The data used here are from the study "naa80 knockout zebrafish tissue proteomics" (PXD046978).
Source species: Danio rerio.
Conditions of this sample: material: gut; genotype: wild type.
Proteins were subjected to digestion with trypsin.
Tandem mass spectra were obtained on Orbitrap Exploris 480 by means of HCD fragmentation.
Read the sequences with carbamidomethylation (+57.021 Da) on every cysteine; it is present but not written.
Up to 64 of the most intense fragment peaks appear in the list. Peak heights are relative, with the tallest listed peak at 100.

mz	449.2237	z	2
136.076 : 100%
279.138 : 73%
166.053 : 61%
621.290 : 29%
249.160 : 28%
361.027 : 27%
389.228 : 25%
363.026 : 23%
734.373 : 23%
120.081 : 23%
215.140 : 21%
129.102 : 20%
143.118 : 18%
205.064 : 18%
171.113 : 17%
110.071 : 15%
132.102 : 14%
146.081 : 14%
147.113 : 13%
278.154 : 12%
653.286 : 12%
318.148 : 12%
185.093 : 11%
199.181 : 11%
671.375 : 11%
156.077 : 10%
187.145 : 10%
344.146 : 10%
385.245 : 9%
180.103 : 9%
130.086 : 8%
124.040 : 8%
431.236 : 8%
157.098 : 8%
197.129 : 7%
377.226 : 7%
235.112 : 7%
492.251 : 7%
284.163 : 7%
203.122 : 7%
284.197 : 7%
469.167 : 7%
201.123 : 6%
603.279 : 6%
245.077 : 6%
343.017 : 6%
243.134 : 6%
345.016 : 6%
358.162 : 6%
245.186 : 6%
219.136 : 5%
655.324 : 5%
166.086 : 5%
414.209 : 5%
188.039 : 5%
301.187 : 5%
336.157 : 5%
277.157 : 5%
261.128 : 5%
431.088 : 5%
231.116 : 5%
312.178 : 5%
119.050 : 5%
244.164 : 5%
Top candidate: YLEDVMK
Estimated confidence: 0.99
Other contenders: none close
Error: +1.7 ppm
Bond coverage: 6 of 6
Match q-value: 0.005
Source protein: Phosphoacetylglucosamine mutase (pgm3, Q5XFY0)
Position in protein: 338-344
Taxon: Danio rerio
Stretches of unproven order: none
Peak labels:
- y1-H2O, 129.102
- y1-NH3, 130.086
- Y immonium, 136.076
- y1, 147.113
- a2, 249.160
- y2-NH3, 261.128
- b2, 277.157
- y2, 278.154
- internal EDV, 344.146
- internal LED, 358.162
- y3, 377.226
- y4, 492.251
- y5-H2O, 603.279
- y5, 621.290
- y6, 734.373